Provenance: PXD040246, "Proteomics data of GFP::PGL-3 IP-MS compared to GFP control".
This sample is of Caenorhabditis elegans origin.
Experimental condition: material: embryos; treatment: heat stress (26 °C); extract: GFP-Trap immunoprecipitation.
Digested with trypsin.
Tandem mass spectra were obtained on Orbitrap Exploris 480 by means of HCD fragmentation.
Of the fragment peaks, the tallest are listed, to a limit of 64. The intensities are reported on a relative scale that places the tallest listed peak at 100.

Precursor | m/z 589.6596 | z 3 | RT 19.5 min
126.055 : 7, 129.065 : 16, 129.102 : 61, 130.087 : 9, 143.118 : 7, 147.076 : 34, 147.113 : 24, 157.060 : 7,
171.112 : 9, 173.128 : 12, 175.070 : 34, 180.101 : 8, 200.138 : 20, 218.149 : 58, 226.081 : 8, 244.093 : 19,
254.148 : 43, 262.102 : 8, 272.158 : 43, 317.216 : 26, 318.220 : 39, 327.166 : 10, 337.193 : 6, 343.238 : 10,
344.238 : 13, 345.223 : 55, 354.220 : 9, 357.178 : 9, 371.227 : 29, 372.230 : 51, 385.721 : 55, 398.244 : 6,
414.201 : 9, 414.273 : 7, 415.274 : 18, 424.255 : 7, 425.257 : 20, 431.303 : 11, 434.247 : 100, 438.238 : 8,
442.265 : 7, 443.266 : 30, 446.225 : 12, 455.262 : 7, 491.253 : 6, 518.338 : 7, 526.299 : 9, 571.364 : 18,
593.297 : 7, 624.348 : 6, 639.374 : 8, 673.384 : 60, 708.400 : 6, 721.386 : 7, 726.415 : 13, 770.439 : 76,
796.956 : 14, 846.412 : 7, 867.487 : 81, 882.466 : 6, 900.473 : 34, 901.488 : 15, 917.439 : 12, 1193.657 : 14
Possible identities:
#1 SSSLAKPTQPPPSTQIK, 99%
Modifications: none
Formula: C77H131N21O26
Theoretical neutral mass: 1765.9574 Da
Precursor mass error: -0.3 ppm
Bond coverage: 8 of 16
Order not shown by the fragments: L4-A5, P7-Q9, P12-I16
Identified fragments:
ion	m/z
y8^2	434.247
y8	867.487
y7	770.439
y1-H2O	129.102
y6	673.384
y7^2	385.721
int(SLA)	272.158
int(SLA-H2O)	254.148
a2	147.076
b2	175.070
b9	900.473
y3-NH3	371.227
y1	147.113
int(AK)	200.138
b3-H2O	244.093
y15^2	796.956
y11	1193.657
b5	446.225
int(PTQ)	327.166
b4-H2O	357.178
y1-NH3	130.087
b3	262.102
b2-H2O	157.060
int(KPTQ)	455.262
y6^2	337.193
b9-H2O	882.466